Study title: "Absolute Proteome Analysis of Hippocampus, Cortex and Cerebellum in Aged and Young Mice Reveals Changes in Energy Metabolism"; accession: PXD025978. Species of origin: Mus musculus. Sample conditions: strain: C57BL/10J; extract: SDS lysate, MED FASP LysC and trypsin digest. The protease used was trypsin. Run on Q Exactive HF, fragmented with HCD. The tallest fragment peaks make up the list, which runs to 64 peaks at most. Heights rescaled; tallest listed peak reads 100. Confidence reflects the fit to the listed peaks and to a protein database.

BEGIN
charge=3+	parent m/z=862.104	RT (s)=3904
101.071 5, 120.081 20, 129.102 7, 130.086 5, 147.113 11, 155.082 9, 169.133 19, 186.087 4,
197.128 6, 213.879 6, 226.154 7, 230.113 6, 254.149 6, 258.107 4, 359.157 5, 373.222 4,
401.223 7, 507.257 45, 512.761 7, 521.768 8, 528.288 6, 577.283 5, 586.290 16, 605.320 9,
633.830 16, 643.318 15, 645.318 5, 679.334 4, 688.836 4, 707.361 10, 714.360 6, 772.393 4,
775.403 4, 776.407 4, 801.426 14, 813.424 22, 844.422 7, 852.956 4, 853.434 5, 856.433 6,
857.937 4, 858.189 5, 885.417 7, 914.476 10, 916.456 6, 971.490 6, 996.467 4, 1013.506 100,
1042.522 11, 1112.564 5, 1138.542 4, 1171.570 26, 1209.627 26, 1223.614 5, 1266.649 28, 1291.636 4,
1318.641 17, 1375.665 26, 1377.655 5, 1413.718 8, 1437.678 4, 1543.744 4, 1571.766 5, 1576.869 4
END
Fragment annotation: 147.113 y(1) | 801.426 y(6) | 401.223 y(6)²⁺ | 916.456 y(7) | 1013.506 y(8) | 507.257 y(8)²⁺ | 1112.564 y(9) | 1209.627 y(10) | 605.320 y(10)²⁺ | 1266.649 y(11) | 633.830 y(11)²⁺ | 1413.718 y(12) | 707.361 y(12)²⁺ | 971.490 y(17)²⁺ | 186.087 b(2) | 528.288 b(5) | 643.318 b(6) | 714.360 b(7) | 813.424 b(8) | 914.476 b(9) | 1042.522 b(10) | 521.768 b(10)²⁺ | 1171.570 b(11) | 586.290 b(11)²⁺ | 1318.641 b(12) | 1375.665 b(13) | 1571.766 b(15) | 129.102 y(1)-H2O | 130.086 y(1)-NH3 | 996.467 y(8)-NH3 | 512.761 b(10)-H2O²⁺ | 577.283 b(11)-H2O²⁺ | 679.334 b(13)-H2O²⁺ | 856.433 precursor-NH3³⁺ | 155.082 internal GP | 169.133 internal PV-CO | 197.128 internal PV | 230.113 internal TQ | 254.149 internal GPV | 258.107 internal QE | 359.157 internal TQE | 101.071 Q immonium | 120.081 F immonium
Sequences that fit:
1. ANSVRN[Deamidated]AVTQEFGPVPDTARYYK (very high)
Mods: deamidation on N6
Formula: C114H174N32O37
Theoretical neutral mass: 2583.2718 Da
Share of listed intensity explained: 85%
Bonds covered: 15 of 22
Source protein: Aconitate hydratase, mitochondrial (Aco2, Q99KI0)
Residues: 629-651